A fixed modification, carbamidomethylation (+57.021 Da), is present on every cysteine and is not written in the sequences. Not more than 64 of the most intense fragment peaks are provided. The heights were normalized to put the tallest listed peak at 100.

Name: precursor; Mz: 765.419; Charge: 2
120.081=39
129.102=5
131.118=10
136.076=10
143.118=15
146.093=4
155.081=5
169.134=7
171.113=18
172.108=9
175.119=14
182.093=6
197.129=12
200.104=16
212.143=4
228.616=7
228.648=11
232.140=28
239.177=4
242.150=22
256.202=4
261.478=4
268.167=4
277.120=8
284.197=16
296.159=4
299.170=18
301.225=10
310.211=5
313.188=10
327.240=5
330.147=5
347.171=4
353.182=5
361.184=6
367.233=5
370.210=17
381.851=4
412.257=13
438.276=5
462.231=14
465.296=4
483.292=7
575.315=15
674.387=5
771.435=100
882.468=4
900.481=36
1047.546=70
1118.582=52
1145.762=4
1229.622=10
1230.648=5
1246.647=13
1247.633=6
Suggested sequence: LGIQAFEPVLTEGR
ID confidence: 99%
Matched intensity: 82%; Backbone bonds with an ion: 12 of 13; Measured neutral mass: 1528.823 Da
Peak identities: 771.44 y7, 1047.55 y9, 1118.58 y10, 120.08 imm F, 900.48 y8, 232.14 y2, 242.15 IQ internal, 171.11 b2, 299.17 GIQ internal, 370.21 GIQA internal, 200.10 QA internal, 284.20 b3, 575.32 y5, 143.12 a2, 175.12 y1, 462.23 y4, 1246.65 y11, 412.26 b4, 197.13 PV internal, 1229.62 y11-NH3, 313.19 IQA internal, 172.11 QA-CO internal, 277.12 FE internal, 169.13 PV-CO internal, 483.29 b5, 361.18 y3, 674.39 y6, 310.21 PVL internal, 882.47 y8-H2O, 347.17 QAF internal, 256.20 a3

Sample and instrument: For digestion, trypsin was used. MS instrument: Q Exactive HF | fragmentation: HCD.